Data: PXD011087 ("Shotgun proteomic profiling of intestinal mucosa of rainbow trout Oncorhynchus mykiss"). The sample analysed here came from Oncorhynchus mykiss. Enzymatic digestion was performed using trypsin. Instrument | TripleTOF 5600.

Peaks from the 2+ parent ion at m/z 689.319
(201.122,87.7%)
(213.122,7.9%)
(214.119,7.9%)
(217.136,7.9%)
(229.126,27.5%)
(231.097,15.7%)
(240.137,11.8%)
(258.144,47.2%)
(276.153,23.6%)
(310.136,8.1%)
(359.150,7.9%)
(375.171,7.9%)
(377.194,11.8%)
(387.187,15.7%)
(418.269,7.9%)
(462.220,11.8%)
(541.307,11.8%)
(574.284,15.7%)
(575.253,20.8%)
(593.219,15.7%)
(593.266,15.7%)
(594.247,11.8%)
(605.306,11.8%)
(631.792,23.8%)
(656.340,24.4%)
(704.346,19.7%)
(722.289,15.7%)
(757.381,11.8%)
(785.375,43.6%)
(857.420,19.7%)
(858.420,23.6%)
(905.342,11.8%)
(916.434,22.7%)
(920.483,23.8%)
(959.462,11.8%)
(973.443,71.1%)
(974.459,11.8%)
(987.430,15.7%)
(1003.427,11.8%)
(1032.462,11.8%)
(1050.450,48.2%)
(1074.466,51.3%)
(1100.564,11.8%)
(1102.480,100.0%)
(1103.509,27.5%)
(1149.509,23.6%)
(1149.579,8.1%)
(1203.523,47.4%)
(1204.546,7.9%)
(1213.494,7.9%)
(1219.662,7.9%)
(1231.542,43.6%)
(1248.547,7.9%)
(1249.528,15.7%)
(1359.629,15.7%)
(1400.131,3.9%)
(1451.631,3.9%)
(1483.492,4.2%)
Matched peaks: y2+ = 276.15 | y4+ = 462.22 | y5+ = 593.27 | y6+ = 722.29 | y9+ = 1050.45 | y10+ = 1149.51 | y10++ = 575.25 | b5+ = 541.31 | b6+ = 656.34 | b7+ = 785.38 | b8+ = 916.43 | b9+ = 973.44 | b10+ = 1102.48 | b11+ = 1231.54 | y2-H2O+ = 258.14 | y3-H2O+ = 387.19 | b11-H2O+ = 1213.49 | a2+ = 201.12 | a7+ = 757.38 | a11+ = 1203.52
Candidate peptides:
- DLVGRDEMGEEK (99%)
Theoretical neutral mass: 1376.6242 Da
Observed mass: 1376.623 Da
Residues the ladder does not order: D1-L2, G4-R5